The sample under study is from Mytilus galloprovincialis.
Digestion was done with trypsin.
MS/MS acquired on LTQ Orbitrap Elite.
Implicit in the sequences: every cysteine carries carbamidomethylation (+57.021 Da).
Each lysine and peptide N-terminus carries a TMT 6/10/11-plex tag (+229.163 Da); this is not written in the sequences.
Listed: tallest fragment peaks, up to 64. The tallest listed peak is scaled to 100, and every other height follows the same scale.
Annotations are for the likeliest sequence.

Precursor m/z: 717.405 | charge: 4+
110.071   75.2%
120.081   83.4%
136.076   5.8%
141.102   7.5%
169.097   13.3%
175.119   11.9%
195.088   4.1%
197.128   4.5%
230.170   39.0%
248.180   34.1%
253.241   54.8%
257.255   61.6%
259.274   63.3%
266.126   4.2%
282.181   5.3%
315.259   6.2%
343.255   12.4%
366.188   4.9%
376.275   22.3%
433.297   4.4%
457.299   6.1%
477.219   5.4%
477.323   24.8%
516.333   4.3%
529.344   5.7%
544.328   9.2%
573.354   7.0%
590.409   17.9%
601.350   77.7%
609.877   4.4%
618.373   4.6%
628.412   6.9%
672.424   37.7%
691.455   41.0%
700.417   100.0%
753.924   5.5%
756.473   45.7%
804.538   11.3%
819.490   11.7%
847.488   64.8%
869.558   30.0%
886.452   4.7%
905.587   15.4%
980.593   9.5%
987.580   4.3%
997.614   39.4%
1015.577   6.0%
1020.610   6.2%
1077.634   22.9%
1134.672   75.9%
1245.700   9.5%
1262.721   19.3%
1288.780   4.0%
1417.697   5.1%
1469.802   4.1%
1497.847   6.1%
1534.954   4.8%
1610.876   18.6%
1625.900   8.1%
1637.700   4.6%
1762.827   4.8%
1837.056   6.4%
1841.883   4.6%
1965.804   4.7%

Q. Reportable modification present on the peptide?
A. No modifications to list.

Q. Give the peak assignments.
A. imm H at 110.071 | imm F at 120.081 | int(PA-CO) at 141.102 | int(PA) at 169.097 | y1 at 175.119 | whole tag at 230.170 | int(HQ) at 266.126 | int(PAL) at 282.181 | a1 at 315.259 | b1 at 343.255 | b2 at 457.299 | a3 at 516.333 | y5 at 529.344 | b3 at 544.328 | a4 at 573.354 | b4 at 601.350 | y6 at 628.412 | a5 at 672.424 | b5 at 700.417 | y8 at 756.473 | a6 at 819.490 | b6 at 847.488 | y9 at 869.558 | y10-NH3 at 980.593 | a8 at 987.580 | y10 at 997.614 | b8 at 1015.577 | y11 at 1134.672 | y12-NH3 at 1245.700 | y12 at 1262.721 | y16 at 1610.876

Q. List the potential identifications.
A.
#1 INSGVFPALQGGPHQHQIGAVAVALR [0.99]

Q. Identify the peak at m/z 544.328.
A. The ion b3 gives the peak at m/z 544.328; it corresponds to the first 3 residues (INS), charge 1+.

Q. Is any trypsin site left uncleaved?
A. Zero missed sites.

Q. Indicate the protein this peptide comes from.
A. Serine hydroxymethyltransferase (MGAL_10B048734, A0A8B6GKD8), residues 295 to 320.

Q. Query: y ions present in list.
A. y1, y5, y6, y8, y9, y10, y11, y12 and y16.